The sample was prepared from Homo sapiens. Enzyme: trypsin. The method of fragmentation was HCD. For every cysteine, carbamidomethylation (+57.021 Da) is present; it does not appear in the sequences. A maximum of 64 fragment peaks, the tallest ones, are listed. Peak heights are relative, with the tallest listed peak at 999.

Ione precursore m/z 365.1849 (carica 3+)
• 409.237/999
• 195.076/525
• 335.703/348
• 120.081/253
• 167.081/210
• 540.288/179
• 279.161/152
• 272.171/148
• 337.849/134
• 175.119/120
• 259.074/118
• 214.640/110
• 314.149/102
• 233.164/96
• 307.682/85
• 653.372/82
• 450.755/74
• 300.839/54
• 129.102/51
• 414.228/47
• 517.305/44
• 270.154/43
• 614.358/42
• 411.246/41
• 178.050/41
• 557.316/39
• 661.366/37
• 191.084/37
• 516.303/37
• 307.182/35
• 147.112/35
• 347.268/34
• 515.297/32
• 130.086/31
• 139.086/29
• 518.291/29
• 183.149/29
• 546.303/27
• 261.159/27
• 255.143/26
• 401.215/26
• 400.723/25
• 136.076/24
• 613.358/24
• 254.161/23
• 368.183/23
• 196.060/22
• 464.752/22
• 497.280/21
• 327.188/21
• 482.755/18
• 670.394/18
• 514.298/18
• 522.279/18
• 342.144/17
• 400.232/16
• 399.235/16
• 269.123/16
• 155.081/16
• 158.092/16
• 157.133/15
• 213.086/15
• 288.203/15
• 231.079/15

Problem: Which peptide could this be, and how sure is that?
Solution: EM[+15.9949]FLERPR, probability 99%

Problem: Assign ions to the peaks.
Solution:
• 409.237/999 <y6²⁺>
• 195.076/525 <none>
• 335.703/348 <y5²⁺>
• 120.081/253 <imm. F>
• 167.081/210 <none>
• 540.288/179 <y4-NH3>
• 279.161/152 <y4²⁺>
• 272.171/148 <y2>
• 337.849/134 <none>
• 175.119/120 <y1>
• 259.074/118 <b2-H2O>
• 214.640/110 <y3²⁺>
• 314.149/102 <none>
• 233.164/96 <internal-FL-CO>
• 307.682/85 <none>
• 653.372/82 <y5-NH3>
• 450.755/74 <y7-CH4SO²⁺>
• 300.839/54 <none>
• 129.102/51 <none>
• 414.228/47 <none>
• 517.305/44 <none>
• 270.154/43 <y4-H2O²⁺>
• 614.358/42 <none>
• 411.246/41 <y3-NH3>
• 178.050/41 <none>
• 557.316/39 <y4>
• 661.366/37 <none>
• 191.084/37 <none>
• 516.303/37 <none>
• 307.182/35 <none>
• 147.112/35 <none>
• 347.268/34 <none>
• 515.297/32 <none>
• 130.086/31 <none>
• 139.086/29 <none>
• 518.291/29 <none>
• 183.149/29 <none>
• 546.303/27 <internal-FLER>
• 261.159/27 <internal-FL>
• 255.143/26 <y2-NH3>
• 401.215/26 <none>
• 400.723/25 <y6-NH3²⁺>
• 136.076/24 <none>
• 613.358/24 <none>
• 254.161/23 <y2-H2O>
• 368.183/23 <none>
• 196.060/22 <none>
• 464.752/22 <none>
• 497.280/21 <none>
• 327.188/21 <y5-NH3²⁺>
• 482.755/18 <y7²⁺>
• 670.394/18 <y5>
• 514.298/18 <none>
• 522.279/18 <none>
• 342.144/17 <none>
• 400.232/16 <y6-H2O²⁺>
• 399.235/16 <internal-LER>
• 269.123/16 <none>
• 155.081/16 <none>
• 158.092/16 <y1-NH3>
• 157.133/15 <none>
• 213.086/15 <b2-CH4SO>
• 288.203/15 <none>
• 231.079/15 <none>

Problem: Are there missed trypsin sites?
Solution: None were missed.

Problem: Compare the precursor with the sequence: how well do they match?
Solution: The error is -5.2 ppm relative to the theoretical m/z of 365.1868.

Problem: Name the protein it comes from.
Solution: F-box only protein 9 (FBXO9, Q9UK97), residues 256 to 263.